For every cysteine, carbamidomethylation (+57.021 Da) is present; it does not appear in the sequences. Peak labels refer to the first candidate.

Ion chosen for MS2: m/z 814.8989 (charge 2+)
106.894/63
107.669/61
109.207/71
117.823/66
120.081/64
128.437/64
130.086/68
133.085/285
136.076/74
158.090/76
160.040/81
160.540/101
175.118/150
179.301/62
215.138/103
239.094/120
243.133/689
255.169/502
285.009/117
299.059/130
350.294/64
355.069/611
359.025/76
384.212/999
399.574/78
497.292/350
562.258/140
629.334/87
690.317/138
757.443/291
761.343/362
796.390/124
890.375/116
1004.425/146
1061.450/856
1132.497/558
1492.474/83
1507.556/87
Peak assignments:
- y1-NH3, 158.090
- y1, 175.118
- int. LE-CO, 215.138
- int. LE, 243.133
- b2, 255.169
- b3, 384.212
- b4, 497.292
- y5, 562.258
- y6, 690.317
- y7, 761.343
- y8, 890.375
- y9, 1004.425
- y10, 1061.450
- y11, 1132.497
Rank 1: [Acetyl]-VLELAGNEAQNSGER
Chance of being right: 0.99
Elemental formula: C66H109N21O27; Calculated mass: 1627.7802 Da; Error: +1.9 ppm; Intensity explained: 64%; Backbone bonds with an ion: 10 of 14; From protein: Histone H2A-Bbd type 2/3 (H2AB2, P0C5Z0); Residues: 67-81; Neutral mass: 1627.783 Da

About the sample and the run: The specimen is from Homo sapiens. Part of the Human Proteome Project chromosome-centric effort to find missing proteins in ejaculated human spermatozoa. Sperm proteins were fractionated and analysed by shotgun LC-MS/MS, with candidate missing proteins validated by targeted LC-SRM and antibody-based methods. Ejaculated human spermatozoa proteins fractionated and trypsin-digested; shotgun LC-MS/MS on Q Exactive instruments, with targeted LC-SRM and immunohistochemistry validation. Sample details: material: ejaculated spermatozoa. Peptides were generated by digestion with trypsin. Fragmentation = HCD.